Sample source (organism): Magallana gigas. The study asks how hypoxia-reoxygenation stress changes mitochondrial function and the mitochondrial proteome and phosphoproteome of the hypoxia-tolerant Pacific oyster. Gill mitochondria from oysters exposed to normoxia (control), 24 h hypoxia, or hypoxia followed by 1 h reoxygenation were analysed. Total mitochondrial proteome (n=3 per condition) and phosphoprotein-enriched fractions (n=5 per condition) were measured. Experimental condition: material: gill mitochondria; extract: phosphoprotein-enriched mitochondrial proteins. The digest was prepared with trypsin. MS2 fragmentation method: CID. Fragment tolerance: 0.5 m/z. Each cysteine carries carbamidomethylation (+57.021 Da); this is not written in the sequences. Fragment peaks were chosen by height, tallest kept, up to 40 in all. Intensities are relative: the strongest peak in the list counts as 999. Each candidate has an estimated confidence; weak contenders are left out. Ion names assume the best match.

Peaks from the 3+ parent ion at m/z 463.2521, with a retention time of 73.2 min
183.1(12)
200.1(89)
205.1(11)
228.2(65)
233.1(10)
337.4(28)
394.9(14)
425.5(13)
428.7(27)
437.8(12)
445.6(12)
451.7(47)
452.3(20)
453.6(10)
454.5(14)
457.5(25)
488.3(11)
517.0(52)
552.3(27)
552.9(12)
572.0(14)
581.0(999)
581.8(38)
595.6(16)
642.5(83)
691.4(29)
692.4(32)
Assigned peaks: 200.1 (a2) | 228.2 (b2) | 337.4 (y6++) | 452.3 (b5-NH3) | 457.5 (precursor-H2O+++) | 517.0 (y9++) | 552.3 (y10++) | 581.0 (y11++)
Proposed sequence: NLGALMN[Deamidated]GKPMLK (very likely, 95%)
PTMs: deamidation on N7
Molecular formula: C60H106N16O17S2
Intensity explained: 76%
Neutral mass: 1386.734 Da
Stretches of unproven order: N1-L2, L5-N7, G8-K13